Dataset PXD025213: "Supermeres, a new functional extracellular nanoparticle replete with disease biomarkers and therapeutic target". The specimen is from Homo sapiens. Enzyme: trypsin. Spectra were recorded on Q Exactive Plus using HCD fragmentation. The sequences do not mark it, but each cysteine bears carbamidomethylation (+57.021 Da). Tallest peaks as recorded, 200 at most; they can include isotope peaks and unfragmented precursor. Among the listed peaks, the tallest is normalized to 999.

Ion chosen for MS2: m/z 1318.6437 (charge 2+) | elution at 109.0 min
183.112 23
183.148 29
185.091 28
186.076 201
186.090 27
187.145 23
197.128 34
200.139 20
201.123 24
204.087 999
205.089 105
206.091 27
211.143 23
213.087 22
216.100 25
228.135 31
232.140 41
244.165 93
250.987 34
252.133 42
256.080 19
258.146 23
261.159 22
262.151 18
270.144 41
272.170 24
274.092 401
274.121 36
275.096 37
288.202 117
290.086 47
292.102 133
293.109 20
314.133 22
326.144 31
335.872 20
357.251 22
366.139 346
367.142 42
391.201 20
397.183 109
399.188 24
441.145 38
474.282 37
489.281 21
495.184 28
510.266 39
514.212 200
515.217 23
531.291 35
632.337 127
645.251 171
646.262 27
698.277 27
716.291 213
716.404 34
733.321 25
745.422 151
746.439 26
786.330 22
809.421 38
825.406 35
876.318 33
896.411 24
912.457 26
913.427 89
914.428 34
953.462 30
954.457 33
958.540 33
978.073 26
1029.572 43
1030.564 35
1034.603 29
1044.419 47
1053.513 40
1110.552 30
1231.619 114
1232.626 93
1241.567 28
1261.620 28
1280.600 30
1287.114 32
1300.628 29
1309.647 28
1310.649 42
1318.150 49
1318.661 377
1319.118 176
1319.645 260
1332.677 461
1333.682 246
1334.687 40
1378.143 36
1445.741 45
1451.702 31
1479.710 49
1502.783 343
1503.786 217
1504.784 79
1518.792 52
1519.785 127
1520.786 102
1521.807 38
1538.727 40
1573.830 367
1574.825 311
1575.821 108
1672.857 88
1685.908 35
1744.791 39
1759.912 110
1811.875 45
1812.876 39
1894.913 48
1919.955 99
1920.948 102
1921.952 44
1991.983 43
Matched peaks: y(2) +LR = 288.20, y(3) +W = 474.28, y(15) = 1811.88, b(3) +STH = 326.14, b(4) +A = 397.18, b(5) +L = 510.27, b(8) +SEV = 825.41, b(9) +E = 954.46, b(10) +V = 1053.51, prec-H2O^2 = 1309.65, y(15)+i = 1812.88
Top hit: STHALSEVEVESDSFM[+15.9949]NAVLWLR
Est. probability: 90%
Mods: oxidation on M16; Molecular formula: C115H178N30O39S; Precursor mass error: +5.3 ppm; Share of listed intensity explained: 6%; Bonds covered: 8 of 22; From protein: Acylamino-acid-releasing enzyme (APEH, P13798); Location: 705-727